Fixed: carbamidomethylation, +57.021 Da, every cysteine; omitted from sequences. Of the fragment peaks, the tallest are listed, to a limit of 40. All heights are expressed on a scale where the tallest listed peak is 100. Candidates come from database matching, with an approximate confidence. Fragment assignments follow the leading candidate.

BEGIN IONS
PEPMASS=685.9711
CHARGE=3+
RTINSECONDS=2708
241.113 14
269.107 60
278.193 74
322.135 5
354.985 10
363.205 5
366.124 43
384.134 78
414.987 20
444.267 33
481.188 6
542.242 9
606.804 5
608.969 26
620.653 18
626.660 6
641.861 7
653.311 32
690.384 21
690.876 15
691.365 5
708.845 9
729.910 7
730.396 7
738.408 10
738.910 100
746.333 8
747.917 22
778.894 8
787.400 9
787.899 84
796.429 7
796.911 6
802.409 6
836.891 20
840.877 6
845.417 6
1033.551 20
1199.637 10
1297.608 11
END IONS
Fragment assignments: [(278.19, "y2 +PR[+6.0201]"), (542.24, "y4 +PS[+79.9663]"), (836.89, "y14 2+"), (269.11, "b2 +HM"), (384.13, "b3 +D"), (481.19, "b4 +P"), (746.33, "b7 +PPA"), (444.27, "y4-H3PO4"), (606.80, "y10-H3PO4 2+"), (787.90, "y14-H3PO4 2+"), (845.42, "y15-H3PO4 2+"), (366.12, "b3-H2O"), (708.85, "b13-H3PO4 2+"), (840.88, "b15-H3PO4 2+"), (241.11, "a2"), (653.31, "parent-H3PO4 3+"), (363.21, "int. PPPA")]
Proposed peptide: HMDPPPAPVQDR[+6.0201]S[+79.9663]PS[+79.9663]PR[+6.0201] (0.90)
Mods: a heavy SILAC label on R12, phosphorylation on S13, phosphorylation on S15 and a heavy SILAC label on R17 | Molecular formula: C68[13C]12H128N26O31P2S | Calculated monoisotopic mass: 2054.8837 Da | Matched intensity: 58% | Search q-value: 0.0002 | Protein match: Microtubule-associated protein 1B (MAP1B, P46821)

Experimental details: Sample origin: Homo sapiens. The peptides come from proteins digested with trypsin. Fragmentation: HCD; instrument: Q Exactive HF-X.